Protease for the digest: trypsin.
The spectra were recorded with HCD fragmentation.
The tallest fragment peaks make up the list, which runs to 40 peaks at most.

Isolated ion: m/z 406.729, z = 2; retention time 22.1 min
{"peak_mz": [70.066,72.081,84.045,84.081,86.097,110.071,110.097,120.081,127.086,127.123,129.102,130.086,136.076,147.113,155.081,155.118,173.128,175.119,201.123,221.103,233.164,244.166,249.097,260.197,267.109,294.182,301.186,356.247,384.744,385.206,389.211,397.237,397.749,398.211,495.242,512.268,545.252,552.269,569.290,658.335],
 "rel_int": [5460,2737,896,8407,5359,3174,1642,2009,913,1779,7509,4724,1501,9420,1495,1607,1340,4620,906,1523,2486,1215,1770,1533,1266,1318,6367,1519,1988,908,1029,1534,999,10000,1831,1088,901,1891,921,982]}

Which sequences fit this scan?
[Delta:H(2)C(2)]-KLEDGPK
Confidence: 90%

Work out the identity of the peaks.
{"immonium P": 70.066, "immonium E-H2O": 84.045, "immonium K-NH3": 84.081, "immonium L/I": 86.097, "int. GP-CO": 127.086, "a1": 127.123, "y1-H2O": 129.102, "y1-NH3": 130.086, "y1": 147.113, "int. GP": 155.081, "b1": 155.118, "y2": 244.166, "y3": 301.186, "b3": 397.237, "precursor-NH3^2": 398.211, "b4-NH3": 495.242, "b4": 512.268, "y5": 545.252, "b5-NH3": 552.269, "b5": 569.290, "y6": 658.335}

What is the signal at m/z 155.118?
The ion b1 gives the peak at m/z 155.118; it corresponds to the first residue (K), charge 1+.